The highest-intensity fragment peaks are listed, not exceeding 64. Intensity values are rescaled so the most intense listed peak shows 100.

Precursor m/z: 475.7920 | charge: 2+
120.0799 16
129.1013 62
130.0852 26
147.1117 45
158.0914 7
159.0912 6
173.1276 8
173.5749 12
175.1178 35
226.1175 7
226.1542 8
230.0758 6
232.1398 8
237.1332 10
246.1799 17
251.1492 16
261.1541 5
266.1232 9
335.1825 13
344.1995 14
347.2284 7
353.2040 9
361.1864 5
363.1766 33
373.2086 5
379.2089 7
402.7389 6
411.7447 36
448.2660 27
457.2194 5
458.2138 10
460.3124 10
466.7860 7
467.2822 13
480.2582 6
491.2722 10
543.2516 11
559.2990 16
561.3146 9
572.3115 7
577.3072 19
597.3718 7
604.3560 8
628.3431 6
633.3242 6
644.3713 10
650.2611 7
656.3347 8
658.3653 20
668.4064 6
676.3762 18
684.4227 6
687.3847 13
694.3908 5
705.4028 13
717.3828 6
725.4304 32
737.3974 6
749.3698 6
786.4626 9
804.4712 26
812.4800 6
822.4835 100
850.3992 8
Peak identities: 147.1117 [y1+], 246.1799 [y2+], 347.2284 [y3+], 460.3124 [y4+], 597.3718 [y5+], 668.4064 [y6+], 725.4304 [y7+], 822.4835 [y8+], 411.7447 [y8++], 226.1542 [b2+], 491.2722 [b5+], 604.3560 [b6+], 705.4028 [b7+], 353.2040 [b7++], 804.4712 [b8+], 402.7389 [b8++], 129.1013 [y1-H2O+], 130.0852 [y1-NH3+], 237.1332 [b5-H2O++], 344.1995 [b7-H2O++], 786.4626 [b8-H2O+], 466.7860 [precursor-H2O++], 467.2822 [precursor-NH3++], 226.1175 [internal PGA], 251.1492 [internal HL], 266.1232 [internal GAH], 363.1766 [internal PGAH], 379.2089 [internal GAHL], 577.3072 [internal PGAHLT]
Best match: KPGAHLTVK
Est. probability: 0.99
Mods: none
Molecular formula: C43H75N13O11
Intensity explained: 62%
Cleavages seen: 8 of 8
Residues the ladder does not order: none

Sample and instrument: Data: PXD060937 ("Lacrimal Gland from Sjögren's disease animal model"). Source species: Mus musculus. Sample conditions: material: lacrimal gland; strain: NOR/LtJ (NOD-derived); health: Sjögren's disease model (dry eye); time: 38 weeks of age; extract: urea lysate, S-Trap tryptic digest. The sample was digested using trypsin. Fragmentation was carried out by HCD, with Orbitrap Fusion ETD as the instrument.